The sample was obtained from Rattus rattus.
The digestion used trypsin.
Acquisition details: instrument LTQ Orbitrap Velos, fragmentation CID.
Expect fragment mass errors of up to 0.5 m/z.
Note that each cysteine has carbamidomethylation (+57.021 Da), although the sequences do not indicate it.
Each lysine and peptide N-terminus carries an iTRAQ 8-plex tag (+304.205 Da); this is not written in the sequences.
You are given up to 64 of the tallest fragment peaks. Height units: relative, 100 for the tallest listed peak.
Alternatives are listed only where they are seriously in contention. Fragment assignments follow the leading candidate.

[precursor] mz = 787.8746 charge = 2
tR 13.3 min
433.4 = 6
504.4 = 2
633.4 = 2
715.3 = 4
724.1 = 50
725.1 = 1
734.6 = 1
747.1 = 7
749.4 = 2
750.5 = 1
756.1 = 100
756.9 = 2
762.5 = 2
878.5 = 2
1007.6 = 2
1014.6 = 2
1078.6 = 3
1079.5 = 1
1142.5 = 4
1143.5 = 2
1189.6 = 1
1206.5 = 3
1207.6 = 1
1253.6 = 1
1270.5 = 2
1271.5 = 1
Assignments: {"1142.5": "y10", "433.4": "b1", "504.4": "b2", "633.4": "b3", "762.5": "b4", "1078.6": "b7-NH3", "1079.5": "b7-NH3 13C", "1143.5": "y10 13C"}
Peptide: QAEESM(ox)VASM(ox)R
P(correct): 0.90
Other contenders: none found
Modifications: oxidation on M6 and oxidation on M10
Formula: C55[13C]7H107N18[15N]O24S2
Theoretical neutral mass: 1573.7383 Da
Precursor mass error: -2.3 ppm
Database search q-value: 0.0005
Residues the ladder does not order: S5-R11